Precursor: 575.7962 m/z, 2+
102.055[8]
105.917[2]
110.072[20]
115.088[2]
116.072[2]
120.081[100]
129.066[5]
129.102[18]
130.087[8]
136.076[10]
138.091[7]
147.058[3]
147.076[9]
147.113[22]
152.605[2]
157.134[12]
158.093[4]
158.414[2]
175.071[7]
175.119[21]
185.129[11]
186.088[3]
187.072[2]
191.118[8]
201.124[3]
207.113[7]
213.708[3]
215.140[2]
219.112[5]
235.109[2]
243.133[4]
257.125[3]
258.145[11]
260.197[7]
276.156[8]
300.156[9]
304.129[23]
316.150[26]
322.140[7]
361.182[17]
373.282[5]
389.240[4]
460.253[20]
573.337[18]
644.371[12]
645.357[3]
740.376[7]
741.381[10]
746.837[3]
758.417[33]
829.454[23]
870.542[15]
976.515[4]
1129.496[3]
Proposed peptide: SSFANALVGER [confident]
Mods: none
Formula: C49H79N15O17
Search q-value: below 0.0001
Measured neutral mass: 1149.578 Da
Order not shown by the fragments: G9-E10
Ions assigned: [(175.119, "y_1 +R"), (361.182, "y_3 +GE"), (460.253, "y_4 +V"), (573.337, "y_5 +L"), (644.371, "y_6 +A"), (758.417, "y_7 +N"), (829.454, "y_8 +A"), (976.515, "y_9 +F"), (175.071, "b_2 +SS"), (322.140, "b_3 +F"), (158.093, "y_1-NH3"), (741.381, "y_7-NH3"), (304.129, "b_3-H2O"), (147.076, "a_2"), (157.134, "AL-CO internal"), (185.129, "AL internal"), (186.088, "AN internal"), (187.072, "GE internal"), (191.118, "FA-CO internal"), (207.113, "SF-CO internal"), (219.112, "FA internal"), (235.109, "SF internal"), (257.125, "ANA internal"), (102.055, "imm. E"), (120.081, "imm. F")]

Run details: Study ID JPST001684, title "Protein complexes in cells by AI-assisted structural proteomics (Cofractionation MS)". The sample was sourced from Bacillus subtilis subsp. subtilis str. 168. Protease: trypsin. The measurements were made on Q Exactive.